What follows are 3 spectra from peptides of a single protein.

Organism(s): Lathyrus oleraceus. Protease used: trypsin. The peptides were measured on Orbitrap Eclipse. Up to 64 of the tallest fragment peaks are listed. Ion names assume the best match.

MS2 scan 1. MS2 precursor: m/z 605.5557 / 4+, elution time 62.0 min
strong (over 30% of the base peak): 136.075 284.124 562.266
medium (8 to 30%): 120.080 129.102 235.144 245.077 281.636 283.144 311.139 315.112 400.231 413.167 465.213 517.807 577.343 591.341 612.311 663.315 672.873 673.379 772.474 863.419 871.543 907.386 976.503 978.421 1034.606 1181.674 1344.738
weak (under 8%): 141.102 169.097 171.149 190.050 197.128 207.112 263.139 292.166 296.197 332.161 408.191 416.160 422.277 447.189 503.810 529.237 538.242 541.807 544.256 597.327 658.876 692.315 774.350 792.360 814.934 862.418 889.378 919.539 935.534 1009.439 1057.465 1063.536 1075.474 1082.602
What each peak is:
408.191 y3 +C(+57.02)TK
465.213 y4 +G
562.266 y5 +P
281.636 y5(2+)
663.315 y6 +T
332.161 y6(2+)
792.360 y7 +E
907.386 y8 +D
978.421 y9 +A
1075.474 y10 +P
538.242 y10(2+)
292.166 b2 +YK
772.474 b7
871.543 b8 +V
1034.606 b9 +Y
517.807 b9(2+)
1181.674 b10 +F
591.341 b10(2+)
1344.738 b11 +Y
672.873 b11(2+)
129.102 y1-H2O
544.256 y5-H2O
774.350 y7-H2O
889.378 y8-H2O
1057.465 y10-H2O
529.237 y10-H2O(2+)
141.102 internal-PA-CO
169.097 internal-PA
197.128 internal-PV
235.144 internal-VY-CO
245.077 internal-DE
263.139 internal-VY
283.144 internal-YF-CO
284.124 internal-PAD
296.197 internal-PVV
311.139 internal-YF
315.112 internal-PGC(+57.02)
413.167 internal-PADE
416.160 internal-TPGC(+57.02)
447.189 internal-YPAD
120.080 F immonium
136.075 Y immonium
673.379 b11(2+) M+1
Candidate sequences:
1. YKGKPVVVYFYPADETPGC(+57.02)TK | secure, 99%

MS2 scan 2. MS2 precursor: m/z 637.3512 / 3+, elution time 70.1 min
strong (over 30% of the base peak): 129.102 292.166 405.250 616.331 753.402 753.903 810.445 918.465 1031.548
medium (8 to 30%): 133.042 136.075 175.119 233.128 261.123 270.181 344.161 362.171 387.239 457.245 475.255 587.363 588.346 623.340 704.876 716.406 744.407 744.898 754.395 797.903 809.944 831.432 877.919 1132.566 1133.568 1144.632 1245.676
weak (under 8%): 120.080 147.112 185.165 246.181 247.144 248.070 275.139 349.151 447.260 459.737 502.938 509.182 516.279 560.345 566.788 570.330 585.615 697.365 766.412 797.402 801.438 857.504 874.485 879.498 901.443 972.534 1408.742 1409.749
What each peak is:
175.119 y1 +R
587.363 y5
716.406 y6 +E
831.432 y7 +D
918.465 y8 +S
459.737 y8(2+)
1031.548 y9 +L
516.279 y9(2+)
1144.632 y10 +L
1245.676 y11 +T
623.340 y11(2+)
1408.742 y12 +Y
704.876 y12(2+)
753.402 y13(2+) +P
809.944 y14(2+) +L
292.166 b2 +YK
405.250 b3 +L
766.412 b6 +PYT
879.498 b7 +L
570.330 y5-NH3
901.443 y8-NH3
801.438 y14-NH3(2+)
275.139 b2-NH3
387.239 b3-H2O
233.128 internal-PY-CO
261.123 internal-PY
344.161 internal-PYT-H2O
362.171 internal-PYT
475.255 internal-LPYT
136.075 Y immonium
753.903 y13(2+) M+1
810.445 y14(2+) M+1
1409.749 y12 M+1
Candidate sequences:
1. YKLPYTLLSDEGNKIR | secure, 99%
Apparently also in the isolation window: GVC(+57.02)SNFLC(+57.02)DLKPGSEVK [z=3] - y1 147.112, y2 246.181, y6 616.331, y8 857.504, y9 972.534, y10 1132.566

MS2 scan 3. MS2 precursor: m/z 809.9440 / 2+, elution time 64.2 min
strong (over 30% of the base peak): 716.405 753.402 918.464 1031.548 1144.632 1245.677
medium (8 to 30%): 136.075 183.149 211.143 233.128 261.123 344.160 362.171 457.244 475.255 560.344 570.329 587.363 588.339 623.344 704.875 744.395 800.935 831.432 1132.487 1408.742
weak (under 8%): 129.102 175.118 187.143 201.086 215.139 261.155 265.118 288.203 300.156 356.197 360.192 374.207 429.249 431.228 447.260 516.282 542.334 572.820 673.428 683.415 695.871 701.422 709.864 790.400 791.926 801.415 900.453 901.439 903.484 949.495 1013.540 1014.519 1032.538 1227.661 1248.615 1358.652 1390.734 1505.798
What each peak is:
175.118 y1 +R
288.203 y2 +I
587.363 y5 +GNK
716.405 y6 +E
831.432 y7 +D
918.464 y8 +S
1031.548 y9 +L
516.282 y9(2+)
1144.632 y10 +L
572.820 y10(2+)
1245.677 y11 +T
623.344 y11(2+)
1408.742 y12 +Y
704.875 y12(2+)
1505.798 y13 +P
753.402 y13(2+)
211.143 b2 +LP
374.207 b3 +Y
475.255 b4 +T
588.339 b5 +L
701.422 b6 +L
903.484 b8 +SD
900.453 y8-H2O
901.439 y8-NH3
1013.540 y9-H2O
1227.661 y11-H2O
1390.734 y12-H2O
695.871 y12-H2O(2+)
744.395 y13-H2O(2+)
356.197 b3-H2O
457.244 b4-H2O
570.329 b5-H2O
683.415 b6-H2O
1014.519 b9-H2O
183.149 a2
447.260 a4
560.344 a5
673.428 a6
800.935 precursor-H2O(2+)
187.143 internal-TL-CO
215.139 internal-TL
233.128 internal-PY-CO
261.123 internal-PY
265.118 internal-YT
344.160 internal-PYT-H2O
362.171 internal-PYT
136.075 Y immonium
Candidate sequences:
1. LPYTLLSDEGNKIR | secure, 99%

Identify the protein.
Peroxiredoxin Q, chloroplastic (KIW84_040684, A0A9D5AKE0, Pisum sativum).

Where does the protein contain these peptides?
YKGKPVVVYFYPADETPGCTK (100-120), YKLPYTLLSDEGNKIR (157-172), LPYTLLSDEGNKIR (159-172).

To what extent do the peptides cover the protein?
Together they cover 37 out of 223 residues (17%).